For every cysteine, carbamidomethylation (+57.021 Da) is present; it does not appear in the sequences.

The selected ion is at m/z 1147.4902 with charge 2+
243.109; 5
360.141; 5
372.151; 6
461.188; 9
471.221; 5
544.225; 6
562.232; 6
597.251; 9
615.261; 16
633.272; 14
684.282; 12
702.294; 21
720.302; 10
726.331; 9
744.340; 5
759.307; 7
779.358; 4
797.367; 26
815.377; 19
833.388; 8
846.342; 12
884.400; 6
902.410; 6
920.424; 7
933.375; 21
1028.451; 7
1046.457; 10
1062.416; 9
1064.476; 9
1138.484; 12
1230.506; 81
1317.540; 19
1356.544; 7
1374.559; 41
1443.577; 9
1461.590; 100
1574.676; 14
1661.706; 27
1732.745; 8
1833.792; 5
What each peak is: y2 at 243.11, int(TEE) at 360.14, y3 at 372.15, b4 at 461.19, y4 at 471.22, b5-H2O at 544.23, b5 at 562.23, b6-H2O at 615.26, b6 at 633.27, b7-H2O at 702.29, b7 at 720.30, y6 at 759.31, b8-H2O at 815.38, b8 at 833.39, y7 at 846.34, b9-H2O at 902.41, b9 at 920.42, y8 at 933.38, y9 at 1062.42, b11 at 1064.48, p-H2O++ at 1138.48, y11 at 1230.51, y12 at 1317.54, y13-H2O at 1356.54, y13 at 1374.56, y14-H2O at 1443.58, y14 at 1461.59, y15 at 1574.68, y16 at 1661.71, y17 at 1732.75, y18 at 1833.79
Proposed peptides: {"TTEETASISGSPAESSCQVEHS": "99%"}
Mods: only the fixed ones
Intensity explained: 86%
Bond coverage: 15 of 21
Neutral mass: 2292.966 Da

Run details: Experimental condition: run type: standard. The spectra were recorded with HCD fragmentation. No biological sample was used; the peptides were synthesised.